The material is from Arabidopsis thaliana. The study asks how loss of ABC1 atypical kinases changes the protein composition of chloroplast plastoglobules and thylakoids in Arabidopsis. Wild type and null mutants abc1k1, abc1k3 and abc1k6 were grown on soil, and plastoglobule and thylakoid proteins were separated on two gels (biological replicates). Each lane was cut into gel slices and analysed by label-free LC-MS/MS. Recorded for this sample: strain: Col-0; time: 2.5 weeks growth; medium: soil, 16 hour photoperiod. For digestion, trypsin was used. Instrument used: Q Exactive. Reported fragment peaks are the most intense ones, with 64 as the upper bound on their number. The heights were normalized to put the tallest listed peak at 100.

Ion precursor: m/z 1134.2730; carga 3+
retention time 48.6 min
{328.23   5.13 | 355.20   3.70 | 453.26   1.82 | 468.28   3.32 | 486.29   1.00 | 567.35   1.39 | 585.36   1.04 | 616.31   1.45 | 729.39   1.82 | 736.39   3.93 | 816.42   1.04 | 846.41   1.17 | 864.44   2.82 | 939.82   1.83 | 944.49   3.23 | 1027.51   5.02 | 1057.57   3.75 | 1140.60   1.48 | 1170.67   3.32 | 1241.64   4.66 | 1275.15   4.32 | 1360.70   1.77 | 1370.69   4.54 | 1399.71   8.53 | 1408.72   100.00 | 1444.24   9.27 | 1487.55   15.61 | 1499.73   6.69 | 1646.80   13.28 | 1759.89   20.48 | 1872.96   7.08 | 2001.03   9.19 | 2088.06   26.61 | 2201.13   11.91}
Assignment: TLLVSAPGLGQYISGAILFEETLYQSTTDGKK [firm]
PTMs: none
Calculated mass: 3399.7814 Da
Explained intensity: 85%
Backbone bonds with an ion: 16 of 31
Observed mass: 3399.797 Da
Residues whose order the peaks leave open: T1-S5, P7-L9, G10-Y12, G15-A16, S26-K32
Fragment matches:
mz,ion
355.20,int. VSAP
567.35,b6-18
585.36,b6
616.31,int. PGLGQY
736.39,y7
864.44,y8
1027.51,y9
1140.60,y10
1241.64,y11
1275.15,y23^2+
1370.69,y12
1399.71,y26-18^2+
1408.72,y26^2+
1444.24,y27^2+
1499.73,y13
1646.80,y14
1759.89,y15
1872.96,y16
2001.03,y18
2088.06,y19
2201.13,y20